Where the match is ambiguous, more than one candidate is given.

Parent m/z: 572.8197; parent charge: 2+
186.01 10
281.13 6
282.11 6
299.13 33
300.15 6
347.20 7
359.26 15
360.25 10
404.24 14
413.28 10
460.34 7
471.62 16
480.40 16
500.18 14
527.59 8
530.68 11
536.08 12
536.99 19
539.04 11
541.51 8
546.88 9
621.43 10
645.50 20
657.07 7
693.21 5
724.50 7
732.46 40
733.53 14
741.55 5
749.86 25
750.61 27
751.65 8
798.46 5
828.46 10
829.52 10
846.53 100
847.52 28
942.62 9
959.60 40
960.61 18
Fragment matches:
186.01  b2+
281.13  b3-H2O+
282.11  b3-NH3+
299.13  b3+
347.20  y3+
404.24  y4+
413.28  b4+
480.40  y10++
500.18  b5+
645.50  y7+
724.50  b8-NH3+
732.46  y8+
733.53  y8+ M+1
741.55  b8+
798.46  b9+
828.46  y9-H2O+
829.52  y9-NH3+
846.53  y9+
847.52  y9+ M+1
942.62  y10-NH3+
959.60  y10+
960.61  y10+ M+1
Possible peptides:
  NALNSAGLGSIK, confident
PTMs: none | Calculated mass: 1143.6248 Da | Precursor mass error: +0.1 ppm | Share of listed intensity explained: 67% | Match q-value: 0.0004 | Neutral mass: 1143.625 Da | Order not fixed by the main ion series: N1-A2, A6-L8, S10-K12

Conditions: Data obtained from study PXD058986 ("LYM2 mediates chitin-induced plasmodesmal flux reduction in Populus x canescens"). Material from Populus tremula x Populus alba was analysed. Recorded for this sample: strain: INRA 717-1B4; material: leaf; extract: chitin bead affinity pull-down, SDS-PAGE gel slice in-gel tryptic digest. The digest was prepared with trypsin. Measurements were performed with LTQ Orbitrap Velos as the instrument. Low-resolution MS/MS; allow 0.5 m/z on fragment masses.